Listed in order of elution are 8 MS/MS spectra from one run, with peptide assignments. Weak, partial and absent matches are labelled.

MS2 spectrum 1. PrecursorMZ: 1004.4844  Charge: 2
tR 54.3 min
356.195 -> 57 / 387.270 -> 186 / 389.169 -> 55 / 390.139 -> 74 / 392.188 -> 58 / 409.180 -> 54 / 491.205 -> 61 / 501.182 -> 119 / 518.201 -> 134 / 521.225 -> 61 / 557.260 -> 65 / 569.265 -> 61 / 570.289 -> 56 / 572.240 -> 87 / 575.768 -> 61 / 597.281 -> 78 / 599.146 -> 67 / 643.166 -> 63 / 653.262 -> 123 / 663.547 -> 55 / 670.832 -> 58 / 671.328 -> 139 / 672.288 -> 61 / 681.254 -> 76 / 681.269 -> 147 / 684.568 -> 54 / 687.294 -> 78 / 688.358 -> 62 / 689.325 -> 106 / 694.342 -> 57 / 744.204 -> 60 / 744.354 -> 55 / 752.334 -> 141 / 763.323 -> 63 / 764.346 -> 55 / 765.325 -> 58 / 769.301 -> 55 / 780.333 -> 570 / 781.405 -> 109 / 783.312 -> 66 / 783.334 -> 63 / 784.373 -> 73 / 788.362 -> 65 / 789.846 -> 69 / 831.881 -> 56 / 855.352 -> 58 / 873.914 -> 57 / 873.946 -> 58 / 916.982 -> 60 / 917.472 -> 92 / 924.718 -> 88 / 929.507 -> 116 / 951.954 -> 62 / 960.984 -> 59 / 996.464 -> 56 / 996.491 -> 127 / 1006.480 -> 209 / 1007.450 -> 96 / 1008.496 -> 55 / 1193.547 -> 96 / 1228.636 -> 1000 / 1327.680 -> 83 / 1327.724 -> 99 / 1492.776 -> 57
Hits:
- C[+57.0215]TAGGAYVPAMADENIIVR 90%
Theoretical neutral mass: 2006.9554 Da
Precursor neutral mass: 2006.954 Da
Specificity: one end was not made by the enzyme
Peak assignments:
356.195 -> 57 (n/a) / 387.270 -> 186 (y3) / 389.169 -> 55 (n/a) / 390.139 -> 74 (b4) / 392.188 -> 58 (n/a) / 409.180 -> 54 (n/a) / 491.205 -> 61 (n/a) / 501.182 -> 119 (n/a) / 518.201 -> 134 (b6) / 521.225 -> 61 (n/a) / 557.260 -> 65 (n/a) / 569.265 -> 61 (n/a) / 570.289 -> 56 (n/a) / 572.240 -> 87 (n/a) / 575.768 -> 61 (n/a) / 597.281 -> 78 (n/a) / 599.146 -> 67 (n/a) / 643.166 -> 63 (n/a) / 653.262 -> 123 (n/a) / 663.547 -> 55 (n/a) / 670.832 -> 58 (n/a) / 671.328 -> 139 (n/a) / 672.288 -> 61 (n/a) / 681.254 -> 76 (n/a) / 681.269 -> 147 (b7) / 684.568 -> 54 (n/a) / 687.294 -> 78 (n/a) / 688.358 -> 62 (n/a) / 689.325 -> 106 (n/a) / 694.342 -> 57 (n/a) / 744.204 -> 60 (n/a) / 744.354 -> 55 (n/a) / 752.334 -> 141 (n/a) / 763.323 -> 63 (n/a) / 764.346 -> 55 (n/a) / 765.325 -> 58 (n/a) / 769.301 -> 55 (n/a) / 780.333 -> 570 (b8) / 781.405 -> 109 (y14²⁺) / 783.312 -> 66 (n/a) / 783.334 -> 63 (n/a) / 784.373 -> 73 (n/a) / 788.362 -> 65 (n/a) / 789.846 -> 69 (n/a) / 831.881 -> 56 (n/a) / 855.352 -> 58 (n/a) / 873.914 -> 57 (n/a) / 873.946 -> 58 (y17²⁺) / 916.982 -> 60 (n/a) / 917.472 -> 92 (n/a) / 924.718 -> 88 (n/a) / 929.507 -> 116 (y8) / 951.954 -> 62 (n/a) / 960.984 -> 59 (n/a) / 996.464 -> 56 (n/a) / 996.491 -> 127 (n/a) / 1006.480 -> 209 (n/a) / 1007.450 -> 96 (n/a) / 1008.496 -> 55 (n/a) / 1193.547 -> 96 (n/a) / 1228.636 -> 1000 (y11) / 1327.680 -> 83 (n/a) / 1327.724 -> 99 (y12) / 1492.776 -> 57 (n/a)

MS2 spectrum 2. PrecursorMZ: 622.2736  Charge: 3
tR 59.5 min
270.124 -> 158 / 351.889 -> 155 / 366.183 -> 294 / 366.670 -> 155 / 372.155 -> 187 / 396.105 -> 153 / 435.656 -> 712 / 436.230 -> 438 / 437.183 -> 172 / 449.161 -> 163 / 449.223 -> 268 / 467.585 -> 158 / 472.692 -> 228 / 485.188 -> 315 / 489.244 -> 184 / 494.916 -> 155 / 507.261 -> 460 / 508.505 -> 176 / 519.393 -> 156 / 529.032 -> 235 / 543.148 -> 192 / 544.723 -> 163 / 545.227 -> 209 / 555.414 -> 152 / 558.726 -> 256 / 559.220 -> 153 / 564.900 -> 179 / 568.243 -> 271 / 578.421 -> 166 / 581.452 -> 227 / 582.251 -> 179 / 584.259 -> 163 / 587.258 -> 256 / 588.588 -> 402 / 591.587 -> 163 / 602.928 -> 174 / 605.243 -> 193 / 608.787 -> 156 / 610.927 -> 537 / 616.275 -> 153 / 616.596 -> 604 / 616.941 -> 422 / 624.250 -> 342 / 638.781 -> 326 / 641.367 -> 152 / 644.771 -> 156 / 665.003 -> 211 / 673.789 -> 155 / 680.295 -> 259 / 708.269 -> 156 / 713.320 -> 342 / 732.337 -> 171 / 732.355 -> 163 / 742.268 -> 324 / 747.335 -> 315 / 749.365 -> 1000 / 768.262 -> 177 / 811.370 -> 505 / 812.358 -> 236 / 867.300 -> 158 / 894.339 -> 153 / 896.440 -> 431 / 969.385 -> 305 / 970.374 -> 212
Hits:
- NEQAFEEVFQNANFR, carrying a sodium ion in place of a proton (+21.982 Da) at an undetermined site 40%
- none of these 60%
Precursor neutral mass: 1863.799 Da
Peak assignments:
270.124 -> 158 (n/a) / 351.889 -> 155 (n/a) / 366.183 -> 294 (n/a) / 366.670 -> 155 (y6-NH3²⁺) / 372.155 -> 187 (b3) / 396.105 -> 153 (n/a) / 435.656 -> 712 (n/a) / 436.230 -> 438 (y3) / 437.183 -> 172 (n/a) / 449.161 -> 163 (n/a) / 449.223 -> 268 (n/a) / 467.585 -> 158 (n/a) / 472.692 -> 228 (n/a) / 485.188 -> 315 (n/a) / 489.244 -> 184 (int VFQN) / 494.916 -> 155 (n/a) / 507.261 -> 460 (y4) / 508.505 -> 176 (n/a) / 519.393 -> 156 (n/a) / 529.032 -> 235 (n/a) / 543.148 -> 192 (n/a) / 544.723 -> 163 (n/a) / 545.227 -> 209 (n/a) / 555.414 -> 152 (n/a) / 558.726 -> 256 (n/a) / 559.220 -> 153 (n/a) / 564.900 -> 179 (n/a) / 568.243 -> 271 (n/a) / 578.421 -> 166 (n/a) / 581.452 -> 227 (n/a) / 582.251 -> 179 (n/a) / 584.259 -> 163 (y14³⁺) / 587.258 -> 256 (n/a) / 588.588 -> 402 (n/a) / 591.587 -> 163 (n/a) / 602.928 -> 174 (n/a) / 605.243 -> 193 (n/a) / 608.787 -> 156 (n/a) / 610.927 -> 537 (n/a) / 616.275 -> 153 (precursor-H2O³⁺) / 616.596 -> 604 (precursor-NH3³⁺) / 616.941 -> 422 (n/a) / 624.250 -> 342 (n/a) / 638.781 -> 326 (n/a) / 641.367 -> 152 (n/a) / 644.771 -> 156 (n/a) / 665.003 -> 211 (n/a) / 673.789 -> 155 (n/a) / 680.295 -> 259 (n/a) / 708.269 -> 156 (n/a) / 713.320 -> 342 (n/a) / 732.337 -> 171 (y6-NH3) / 732.355 -> 163 (n/a) / 742.268 -> 324 (n/a) / 747.335 -> 315 (y12²⁺) / 749.365 -> 1000 (y6) / 768.262 -> 177 (n/a) / 811.370 -> 505 (y13²⁺) / 812.358 -> 236 (n/a) / 867.300 -> 158 (n/a) / 894.339 -> 153 (n/a) / 896.440 -> 431 (y7) / 969.385 -> 305 (b8) / 970.374 -> 212 (n/a)

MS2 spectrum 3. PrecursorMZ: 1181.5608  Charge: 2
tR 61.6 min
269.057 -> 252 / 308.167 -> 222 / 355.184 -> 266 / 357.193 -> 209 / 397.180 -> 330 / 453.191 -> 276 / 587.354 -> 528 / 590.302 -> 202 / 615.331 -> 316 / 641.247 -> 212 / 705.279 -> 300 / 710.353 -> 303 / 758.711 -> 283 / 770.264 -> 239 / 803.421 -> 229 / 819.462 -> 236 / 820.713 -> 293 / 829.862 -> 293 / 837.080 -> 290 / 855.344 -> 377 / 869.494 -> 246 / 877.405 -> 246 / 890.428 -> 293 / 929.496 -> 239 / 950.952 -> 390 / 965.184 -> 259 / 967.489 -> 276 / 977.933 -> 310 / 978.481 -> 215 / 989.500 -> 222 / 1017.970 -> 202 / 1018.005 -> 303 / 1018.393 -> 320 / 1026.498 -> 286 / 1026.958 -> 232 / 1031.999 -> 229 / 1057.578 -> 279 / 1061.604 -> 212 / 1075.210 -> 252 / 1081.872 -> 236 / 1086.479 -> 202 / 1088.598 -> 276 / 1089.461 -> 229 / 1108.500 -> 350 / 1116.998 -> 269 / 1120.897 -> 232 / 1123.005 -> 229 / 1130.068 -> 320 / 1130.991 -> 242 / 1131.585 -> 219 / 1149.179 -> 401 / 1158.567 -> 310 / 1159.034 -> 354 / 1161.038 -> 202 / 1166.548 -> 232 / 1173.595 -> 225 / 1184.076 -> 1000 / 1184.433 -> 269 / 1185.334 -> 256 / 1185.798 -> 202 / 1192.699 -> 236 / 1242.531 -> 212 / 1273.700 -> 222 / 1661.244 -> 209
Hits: unassigned
Precursor neutral mass: 2361.107 Da

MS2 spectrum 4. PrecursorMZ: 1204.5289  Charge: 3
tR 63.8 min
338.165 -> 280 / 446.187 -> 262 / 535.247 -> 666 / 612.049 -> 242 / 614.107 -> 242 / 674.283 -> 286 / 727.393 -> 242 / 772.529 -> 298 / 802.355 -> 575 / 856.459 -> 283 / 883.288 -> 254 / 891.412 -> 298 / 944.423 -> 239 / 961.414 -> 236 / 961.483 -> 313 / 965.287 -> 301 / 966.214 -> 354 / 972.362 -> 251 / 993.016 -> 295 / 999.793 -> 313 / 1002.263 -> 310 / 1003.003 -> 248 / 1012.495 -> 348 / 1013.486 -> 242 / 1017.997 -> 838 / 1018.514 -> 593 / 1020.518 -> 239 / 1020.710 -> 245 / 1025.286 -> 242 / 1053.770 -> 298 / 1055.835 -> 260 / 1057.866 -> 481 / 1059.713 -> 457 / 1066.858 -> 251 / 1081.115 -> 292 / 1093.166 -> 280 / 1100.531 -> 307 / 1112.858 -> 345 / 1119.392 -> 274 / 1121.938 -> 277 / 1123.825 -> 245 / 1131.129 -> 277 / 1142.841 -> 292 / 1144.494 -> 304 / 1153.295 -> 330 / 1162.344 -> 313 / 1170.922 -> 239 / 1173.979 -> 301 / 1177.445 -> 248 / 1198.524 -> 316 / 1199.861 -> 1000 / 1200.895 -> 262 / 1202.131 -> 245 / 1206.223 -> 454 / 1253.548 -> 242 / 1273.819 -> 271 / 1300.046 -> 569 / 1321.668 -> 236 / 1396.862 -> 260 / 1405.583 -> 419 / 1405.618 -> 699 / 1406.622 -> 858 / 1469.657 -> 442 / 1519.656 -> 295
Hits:
- TSEQLDQPISAC[+57.0215]C[+57.0215]FNHN[+0.9840]GNIFAYASSYDWSK 30%
- TSEQLDQPISAC[+57.0215]C[+57.0215]FN[+0.9840]HNGNIFAYASSYDWSK 5%
- TSEQLDQPISAC[+57.0215]C[+57.0215]FNHNGNIFAYASSYDWSK picked at isotope +1 5%
- TSEQLDQPISAC[+57.0215]C[+57.0215]FNHNGN[+0.9840]IFAYASSYDWSK 5%
- none of these 55%
Precursor neutral mass: 3610.565 Da
Peak assignments for the leading candidate:
338.165 -> 280 (n/a) / 446.187 -> 262 (b4) / 535.247 -> 666 (y4) / 612.049 -> 242 (n/a) / 614.107 -> 242 (n/a) / 674.283 -> 286 (n/a) / 727.393 -> 242 (n/a) / 772.529 -> 298 (n/a) / 802.355 -> 575 (b7) / 856.459 -> 283 (n/a) / 883.288 -> 254 (n/a) / 891.412 -> 298 (n/a) / 944.423 -> 239 (n/a) / 961.414 -> 236 (n/a) / 961.483 -> 313 (n/a) / 965.287 -> 301 (n/a) / 966.214 -> 354 (n/a) / 972.362 -> 251 (n/a) / 993.016 -> 295 (n/a) / 999.793 -> 313 (n/a) / 1002.263 -> 310 (n/a) / 1003.003 -> 248 (n/a) / 1012.495 -> 348 (b9) / 1013.486 -> 242 (n/a) / 1017.997 -> 838 (n/a) / 1018.514 -> 593 (n/a) / 1020.518 -> 239 (n/a) / 1020.710 -> 245 (n/a) / 1025.286 -> 242 (n/a) / 1053.770 -> 298 (n/a) / 1055.835 -> 260 (n/a) / 1057.866 -> 481 (n/a) / 1059.713 -> 457 (n/a) / 1066.858 -> 251 (n/a) / 1081.115 -> 292 (n/a) / 1093.166 -> 280 (n/a) / 1100.531 -> 307 (n/a) / 1112.858 -> 345 (n/a) / 1119.392 -> 274 (n/a) / 1121.938 -> 277 (n/a) / 1123.825 -> 245 (n/a) / 1131.129 -> 277 (n/a) / 1142.841 -> 292 (n/a) / 1144.494 -> 304 (b20²⁺) / 1153.295 -> 330 (n/a) / 1162.344 -> 313 (n/a) / 1170.922 -> 239 (n/a) / 1173.979 -> 301 (n/a) / 1177.445 -> 248 (n/a) / 1198.524 -> 316 (precursor-H2O³⁺) / 1199.861 -> 1000 (n/a) / 1200.895 -> 262 (n/a) / 1202.131 -> 245 (n/a) / 1206.223 -> 454 (n/a) / 1253.548 -> 242 (b22²⁺) / 1273.819 -> 271 (n/a) / 1300.046 -> 569 (n/a) / 1321.668 -> 236 (n/a) / 1396.862 -> 260 (n/a) / 1405.583 -> 419 (b25-NH3²⁺) / 1405.618 -> 699 (y24²⁺) / 1406.622 -> 858 (n/a) / 1469.657 -> 442 (y25²⁺) / 1519.656 -> 295 (n/a)

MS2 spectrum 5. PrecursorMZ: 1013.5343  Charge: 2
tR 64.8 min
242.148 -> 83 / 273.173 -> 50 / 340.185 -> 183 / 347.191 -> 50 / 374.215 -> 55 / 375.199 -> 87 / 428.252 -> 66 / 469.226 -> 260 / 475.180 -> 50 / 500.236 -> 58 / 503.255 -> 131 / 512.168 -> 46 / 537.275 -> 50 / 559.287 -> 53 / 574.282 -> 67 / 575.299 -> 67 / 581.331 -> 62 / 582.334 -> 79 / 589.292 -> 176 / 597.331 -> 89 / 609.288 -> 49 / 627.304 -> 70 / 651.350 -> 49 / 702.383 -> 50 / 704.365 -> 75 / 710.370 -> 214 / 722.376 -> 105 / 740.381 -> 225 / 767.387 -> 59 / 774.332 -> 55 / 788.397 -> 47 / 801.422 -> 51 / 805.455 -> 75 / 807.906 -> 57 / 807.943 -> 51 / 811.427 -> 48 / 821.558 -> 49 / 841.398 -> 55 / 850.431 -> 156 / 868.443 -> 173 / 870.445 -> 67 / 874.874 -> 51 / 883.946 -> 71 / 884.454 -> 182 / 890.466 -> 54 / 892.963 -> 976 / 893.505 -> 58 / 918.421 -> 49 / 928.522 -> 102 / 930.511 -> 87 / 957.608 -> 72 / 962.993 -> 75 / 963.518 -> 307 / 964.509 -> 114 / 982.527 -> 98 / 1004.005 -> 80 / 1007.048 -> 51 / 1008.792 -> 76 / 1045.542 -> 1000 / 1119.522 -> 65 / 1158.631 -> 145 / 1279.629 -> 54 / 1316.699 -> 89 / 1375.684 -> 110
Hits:
- [+57.0215]-IAPLEEGTLPFNLAEAQR 75%
- none of these 25%
Precursor neutral mass: 2025.054 Da
Peak assignments:
242.148 -> 83 (b2) / 273.173 -> 50 (n/a) / 340.185 -> 183 (int PLE) / 347.191 -> 50 (n/a) / 374.215 -> 55 (y3) / 375.199 -> 87 (n/a) / 428.252 -> 66 (n/a) / 469.226 -> 260 (int PLEE) / 475.180 -> 50 (n/a) / 500.236 -> 58 (n/a) / 503.255 -> 131 (y4) / 512.168 -> 46 (n/a) / 537.275 -> 50 (n/a) / 559.287 -> 53 (n/a) / 574.282 -> 67 (n/a) / 575.299 -> 67 (n/a) / 581.331 -> 62 (b5) / 582.334 -> 79 (n/a) / 589.292 -> 176 (n/a) / 597.331 -> 89 (n/a) / 609.288 -> 49 (n/a) / 627.304 -> 70 (n/a) / 651.350 -> 49 (n/a) / 702.383 -> 50 (n/a) / 704.365 -> 75 (n/a) / 710.370 -> 214 (b6) / 722.376 -> 105 (n/a) / 740.381 -> 225 (n/a) / 767.387 -> 59 (b7) / 774.332 -> 55 (n/a) / 788.397 -> 47 (n/a) / 801.422 -> 51 (y7) / 805.455 -> 75 (n/a) / 807.906 -> 57 (n/a) / 807.943 -> 51 (n/a) / 811.427 -> 48 (n/a) / 821.558 -> 49 (n/a) / 841.398 -> 55 (n/a) / 850.431 -> 156 (b8-H2O) / 868.443 -> 173 (b8) / 870.445 -> 67 (n/a) / 874.874 -> 51 (n/a) / 883.946 -> 71 (y16-H2O²⁺) / 884.454 -> 182 (y16-NH3²⁺) / 890.466 -> 54 (n/a) / 892.963 -> 976 (y16²⁺) / 893.505 -> 58 (n/a) / 918.421 -> 49 (n/a) / 928.522 -> 102 (n/a) / 930.511 -> 87 (n/a) / 957.608 -> 72 (n/a) / 962.993 -> 75 (n/a) / 963.518 -> 307 (b9-H2O) / 964.509 -> 114 (n/a) / 982.527 -> 98 (n/a) / 1004.005 -> 80 (n/a) / 1007.048 -> 51 (n/a) / 1008.792 -> 76 (n/a) / 1045.542 -> 1000 (y9) / 1119.522 -> 65 (n/a) / 1158.631 -> 145 (y10) / 1279.629 -> 54 (n/a) / 1316.699 -> 89 (y12) / 1375.684 -> 110 (n/a)

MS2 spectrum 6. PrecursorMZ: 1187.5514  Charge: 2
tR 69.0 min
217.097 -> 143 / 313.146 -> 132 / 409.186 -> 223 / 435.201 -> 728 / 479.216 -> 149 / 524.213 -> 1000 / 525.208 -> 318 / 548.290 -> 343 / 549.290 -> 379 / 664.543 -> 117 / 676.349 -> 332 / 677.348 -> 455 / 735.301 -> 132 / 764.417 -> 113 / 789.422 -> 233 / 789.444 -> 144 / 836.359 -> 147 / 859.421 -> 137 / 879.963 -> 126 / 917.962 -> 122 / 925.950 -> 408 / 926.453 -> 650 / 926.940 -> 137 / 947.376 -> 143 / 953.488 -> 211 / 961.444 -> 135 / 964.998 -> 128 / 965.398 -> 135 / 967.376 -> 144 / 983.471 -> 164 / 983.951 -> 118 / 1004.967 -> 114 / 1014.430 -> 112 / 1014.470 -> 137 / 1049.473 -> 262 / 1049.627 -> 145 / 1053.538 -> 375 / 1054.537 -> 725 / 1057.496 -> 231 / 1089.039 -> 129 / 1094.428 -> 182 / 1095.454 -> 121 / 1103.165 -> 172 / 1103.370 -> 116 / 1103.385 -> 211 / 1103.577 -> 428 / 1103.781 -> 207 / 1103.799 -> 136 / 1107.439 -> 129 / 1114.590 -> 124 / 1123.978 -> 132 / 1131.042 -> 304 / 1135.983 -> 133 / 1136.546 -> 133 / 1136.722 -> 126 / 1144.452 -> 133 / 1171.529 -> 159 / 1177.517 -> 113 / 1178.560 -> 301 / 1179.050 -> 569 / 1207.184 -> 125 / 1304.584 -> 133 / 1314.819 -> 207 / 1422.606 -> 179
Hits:
- [+57.0215]-GFFDPNTEENLTYLQLMER 75%
- none of these 25%
Precursor neutral mass: 2373.088 Da
Peak assignments:
217.097 -> 143 (n/a) / 313.146 -> 132 (n/a) / 409.186 -> 223 (b3) / 435.201 -> 728 (y3) / 479.216 -> 149 (n/a) / 524.213 -> 1000 (b4) / 525.208 -> 318 (n/a) / 548.290 -> 343 (y4) / 549.290 -> 379 (n/a) / 664.543 -> 117 (n/a) / 676.349 -> 332 (y5) / 677.348 -> 455 (n/a) / 735.301 -> 132 (b6) / 764.417 -> 113 (n/a) / 789.422 -> 233 (y6) / 789.444 -> 144 (n/a) / 836.359 -> 147 (b7) / 859.421 -> 137 (n/a) / 879.963 -> 126 (n/a) / 917.962 -> 122 (n/a) / 925.950 -> 408 (y15²⁺) / 926.453 -> 650 (y15²⁺+i) / 926.940 -> 137 (n/a) / 947.376 -> 143 (b8-H2O) / 953.488 -> 211 (n/a) / 961.444 -> 135 (n/a) / 964.998 -> 128 (n/a) / 965.398 -> 135 (b8) / 967.376 -> 144 (n/a) / 983.471 -> 164 (y16²⁺) / 983.951 -> 118 (n/a) / 1004.967 -> 114 (n/a) / 1014.430 -> 112 (n/a) / 1014.470 -> 137 (n/a) / 1049.473 -> 262 (n/a) / 1049.627 -> 145 (n/a) / 1053.538 -> 375 (y8) / 1054.537 -> 725 (n/a) / 1057.496 -> 231 (n/a) / 1089.039 -> 129 (n/a) / 1094.428 -> 182 (b9) / 1095.454 -> 121 (n/a) / 1103.165 -> 172 (n/a) / 1103.370 -> 116 (n/a) / 1103.385 -> 211 (n/a) / 1103.577 -> 428 (n/a) / 1103.781 -> 207 (n/a) / 1103.799 -> 136 (n/a) / 1107.439 -> 129 (n/a) / 1114.590 -> 124 (n/a) / 1123.978 -> 132 (n/a) / 1131.042 -> 304 (n/a) / 1135.983 -> 133 (n/a) / 1136.546 -> 133 (n/a) / 1136.722 -> 126 (n/a) / 1144.452 -> 133 (n/a) / 1171.529 -> 159 (n/a) / 1177.517 -> 113 (n/a) / 1178.560 -> 301 (precursor-H2O²⁺) / 1179.050 -> 569 (precursor-NH3²⁺) / 1207.184 -> 125 (n/a) / 1304.584 -> 133 (n/a) / 1314.819 -> 207 (n/a) / 1422.606 -> 179 (b12)

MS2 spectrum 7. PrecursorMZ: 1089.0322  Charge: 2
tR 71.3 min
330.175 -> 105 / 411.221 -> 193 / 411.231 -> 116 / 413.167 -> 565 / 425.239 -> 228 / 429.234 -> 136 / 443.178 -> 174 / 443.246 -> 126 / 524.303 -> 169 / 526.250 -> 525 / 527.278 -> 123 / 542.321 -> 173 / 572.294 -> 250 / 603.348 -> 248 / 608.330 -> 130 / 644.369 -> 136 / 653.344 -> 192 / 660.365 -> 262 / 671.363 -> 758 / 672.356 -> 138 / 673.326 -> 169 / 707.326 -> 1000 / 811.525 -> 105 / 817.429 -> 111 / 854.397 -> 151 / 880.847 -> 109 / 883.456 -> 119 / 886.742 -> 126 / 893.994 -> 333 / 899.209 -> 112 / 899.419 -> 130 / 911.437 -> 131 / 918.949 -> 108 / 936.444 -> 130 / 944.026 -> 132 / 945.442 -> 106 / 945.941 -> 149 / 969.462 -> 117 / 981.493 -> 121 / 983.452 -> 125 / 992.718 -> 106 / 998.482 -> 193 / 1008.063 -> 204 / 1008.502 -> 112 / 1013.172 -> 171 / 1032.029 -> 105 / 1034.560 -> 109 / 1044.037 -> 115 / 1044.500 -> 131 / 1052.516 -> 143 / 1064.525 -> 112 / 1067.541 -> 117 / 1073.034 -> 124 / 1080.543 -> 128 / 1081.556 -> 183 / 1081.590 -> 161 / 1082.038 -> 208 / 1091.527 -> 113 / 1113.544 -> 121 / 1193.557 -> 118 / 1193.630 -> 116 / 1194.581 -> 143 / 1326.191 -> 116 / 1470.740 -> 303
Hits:
- LDVTIEPSEEPLFPADELY 90%
Theoretical neutral mass: 2176.0463 Da
Precursor neutral mass: 2176.050 Da
Specificity: one end was not made by the enzyme
Peak assignments:
330.175 -> 105 (n/a) / 411.221 -> 193 (b4-H2O) / 411.231 -> 116 (n/a) / 413.167 -> 565 (int PADE) / 425.239 -> 228 (n/a) / 429.234 -> 136 (b4) / 443.178 -> 174 (int EPSE) / 443.246 -> 126 (n/a) / 524.303 -> 169 (b5-H2O) / 526.250 -> 525 (int PADEL) / 527.278 -> 123 (n/a) / 542.321 -> 173 (b5) / 572.294 -> 250 (n/a) / 603.348 -> 248 (n/a) / 608.330 -> 130 (n/a) / 644.369 -> 136 (n/a) / 653.344 -> 192 (b6-H2O) / 660.365 -> 262 (n/a) / 671.363 -> 758 (b6) / 672.356 -> 138 (n/a) / 673.326 -> 169 (n/a) / 707.326 -> 1000 (y6) / 811.525 -> 105 (n/a) / 817.429 -> 111 (n/a) / 854.397 -> 151 (y7) / 880.847 -> 109 (n/a) / 883.456 -> 119 (n/a) / 886.742 -> 126 (n/a) / 893.994 -> 333 (n/a) / 899.209 -> 112 (n/a) / 899.419 -> 130 (n/a) / 911.437 -> 131 (n/a) / 918.949 -> 108 (n/a) / 936.444 -> 130 (n/a) / 944.026 -> 132 (n/a) / 945.442 -> 106 (n/a) / 945.941 -> 149 (n/a) / 969.462 -> 117 (n/a) / 981.493 -> 121 (n/a) / 983.452 -> 125 (n/a) / 992.718 -> 106 (n/a) / 998.482 -> 193 (n/a) / 1008.063 -> 204 (n/a) / 1008.502 -> 112 (n/a) / 1013.172 -> 171 (n/a) / 1032.029 -> 105 (n/a) / 1034.560 -> 109 (n/a) / 1044.037 -> 115 (n/a) / 1044.500 -> 131 (n/a) / 1052.516 -> 143 (n/a) / 1064.525 -> 112 (y9) / 1067.541 -> 117 (n/a) / 1073.034 -> 124 (n/a) / 1080.543 -> 128 (n/a) / 1081.556 -> 183 (n/a) / 1081.590 -> 161 (n/a) / 1082.038 -> 208 (n/a) / 1091.527 -> 113 (n/a) / 1113.544 -> 121 (b10) / 1193.557 -> 118 (y10) / 1193.630 -> 116 (n/a) / 1194.581 -> 143 (n/a) / 1326.191 -> 116 (n/a) / 1470.740 -> 303 (b13)

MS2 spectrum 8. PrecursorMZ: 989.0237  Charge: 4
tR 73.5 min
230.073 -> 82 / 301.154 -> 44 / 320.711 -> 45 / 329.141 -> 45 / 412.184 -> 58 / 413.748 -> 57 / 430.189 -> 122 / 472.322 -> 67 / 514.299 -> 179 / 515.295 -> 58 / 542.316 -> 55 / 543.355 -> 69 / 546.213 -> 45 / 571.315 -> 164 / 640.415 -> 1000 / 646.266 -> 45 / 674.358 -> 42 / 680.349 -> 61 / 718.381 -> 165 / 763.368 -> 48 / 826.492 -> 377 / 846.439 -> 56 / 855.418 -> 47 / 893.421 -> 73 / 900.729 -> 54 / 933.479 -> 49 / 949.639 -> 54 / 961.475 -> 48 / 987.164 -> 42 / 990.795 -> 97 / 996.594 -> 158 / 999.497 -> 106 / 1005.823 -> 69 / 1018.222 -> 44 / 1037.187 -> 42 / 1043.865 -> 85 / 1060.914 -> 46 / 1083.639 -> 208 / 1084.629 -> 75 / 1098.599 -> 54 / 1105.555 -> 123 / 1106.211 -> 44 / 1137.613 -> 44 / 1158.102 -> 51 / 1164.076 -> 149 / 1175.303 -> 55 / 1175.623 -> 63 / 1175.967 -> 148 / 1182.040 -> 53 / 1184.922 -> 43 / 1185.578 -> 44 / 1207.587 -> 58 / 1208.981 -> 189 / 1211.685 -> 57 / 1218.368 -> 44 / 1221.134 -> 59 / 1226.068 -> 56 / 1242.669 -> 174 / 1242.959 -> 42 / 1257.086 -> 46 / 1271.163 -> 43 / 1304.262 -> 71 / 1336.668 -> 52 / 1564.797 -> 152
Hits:
- [+57.0215]-GDVTDTEQLAQEMLIISHHPSLVAVQSGLWPALLAR 40%
- none of these 60%
Precursor neutral mass: 3952.066 Da
Peak assignments:
230.073 -> 82 (b2) / 301.154 -> 44 (a3) / 320.711 -> 45 (y6²⁺) / 329.141 -> 45 (b3) / 412.184 -> 58 (b4-H2O) / 413.748 -> 57 (y7²⁺) / 430.189 -> 122 (b4) / 472.322 -> 67 (y4) / 514.299 -> 179 (n/a) / 515.295 -> 58 (n/a) / 542.316 -> 55 (y10²⁺) / 543.355 -> 69 (y5) / 546.213 -> 45 (n/a) / 571.315 -> 164 (n/a) / 640.415 -> 1000 (y6) / 646.266 -> 45 (b6) / 674.358 -> 42 (n/a) / 680.349 -> 61 (n/a) / 718.381 -> 165 (n/a) / 763.368 -> 48 (n/a) / 826.492 -> 377 (y7) / 846.439 -> 56 (n/a) / 855.418 -> 47 (n/a) / 893.421 -> 73 (n/a) / 900.729 -> 54 (n/a) / 933.479 -> 49 (n/a) / 949.639 -> 54 (n/a) / 961.475 -> 48 (n/a) / 987.164 -> 42 (n/a) / 990.795 -> 97 (n/a) / 996.594 -> 158 (y9) / 999.497 -> 106 (n/a) / 1005.823 -> 69 (n/a) / 1018.222 -> 44 (n/a) / 1037.187 -> 42 (n/a) / 1043.865 -> 85 (n/a) / 1060.914 -> 46 (n/a) / 1083.639 -> 208 (y10) / 1084.629 -> 75 (n/a) / 1098.599 -> 54 (n/a) / 1105.555 -> 123 (n/a) / 1106.211 -> 44 (n/a) / 1137.613 -> 44 (n/a) / 1158.102 -> 51 (n/a) / 1164.076 -> 149 (n/a) / 1175.303 -> 55 (y32³⁺) / 1175.623 -> 63 (n/a) / 1175.967 -> 148 (n/a) / 1182.040 -> 53 (n/a) / 1184.922 -> 43 (n/a) / 1185.578 -> 44 (n/a) / 1207.587 -> 58 (n/a) / 1208.981 -> 189 (y33³⁺) / 1211.685 -> 57 (y11) / 1218.368 -> 44 (n/a) / 1221.134 -> 59 (n/a) / 1226.068 -> 56 (n/a) / 1242.669 -> 174 (n/a) / 1242.959 -> 42 (n/a) / 1257.086 -> 46 (n/a) / 1271.163 -> 43 (n/a) / 1304.262 -> 71 (n/a) / 1336.668 -> 52 (n/a) / 1564.797 -> 152 (n/a)

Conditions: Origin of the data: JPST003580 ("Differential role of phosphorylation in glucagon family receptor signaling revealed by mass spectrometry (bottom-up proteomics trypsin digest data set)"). The origin of the sample is Homo sapiens. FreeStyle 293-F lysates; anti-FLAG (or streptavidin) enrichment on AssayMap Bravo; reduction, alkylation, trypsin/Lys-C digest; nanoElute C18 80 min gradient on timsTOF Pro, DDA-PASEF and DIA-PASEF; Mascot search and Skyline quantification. Conditions of this sample: strain: FreeStyle 293-F; material: cells; treatment: biotinylated GCGR agonist; dose: 1 µM; time: 10 min. Protein digestion was performed with trypsin.